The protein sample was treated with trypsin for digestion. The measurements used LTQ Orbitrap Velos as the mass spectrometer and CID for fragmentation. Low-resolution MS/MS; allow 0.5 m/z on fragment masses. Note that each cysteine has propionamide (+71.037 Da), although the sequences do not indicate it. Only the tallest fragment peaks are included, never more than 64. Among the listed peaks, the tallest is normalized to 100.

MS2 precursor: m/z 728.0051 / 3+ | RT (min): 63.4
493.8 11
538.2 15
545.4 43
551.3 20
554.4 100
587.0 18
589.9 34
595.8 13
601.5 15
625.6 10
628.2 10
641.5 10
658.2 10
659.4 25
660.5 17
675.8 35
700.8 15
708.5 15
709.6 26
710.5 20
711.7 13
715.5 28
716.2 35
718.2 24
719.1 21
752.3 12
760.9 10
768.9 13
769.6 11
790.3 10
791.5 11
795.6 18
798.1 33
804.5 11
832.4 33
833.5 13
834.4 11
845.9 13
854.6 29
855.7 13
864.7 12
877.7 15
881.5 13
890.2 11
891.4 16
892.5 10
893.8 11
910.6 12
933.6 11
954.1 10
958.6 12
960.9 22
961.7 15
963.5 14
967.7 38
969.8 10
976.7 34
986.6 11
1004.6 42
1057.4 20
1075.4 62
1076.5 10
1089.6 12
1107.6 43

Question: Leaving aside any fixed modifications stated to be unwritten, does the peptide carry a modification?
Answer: No modification to report.

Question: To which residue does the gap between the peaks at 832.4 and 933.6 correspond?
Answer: The gap amounts to 101.2; the matching residue is threonine (T) at residue mass 101.0.

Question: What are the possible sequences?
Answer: VMGWTAWTAAPEDSQFQTR [99%]

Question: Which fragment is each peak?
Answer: 554.4 y9++, 1075.4 b10, 1107.6 y9, 1004.6 b18++ or b9, 675.8 y12++, 976.7 y17++, 589.9 y10++, 832.4 b7, 551.3 y4, 587.0 b11++, 881.5 y7, 768.9 y13++, 833.5 b7 iso1, 752.3 b14++, 804.5 y14++, 933.6 b8, 890.2 b16++, 954.1 b17++, 1076.5 b10 iso1, 625.6 y11++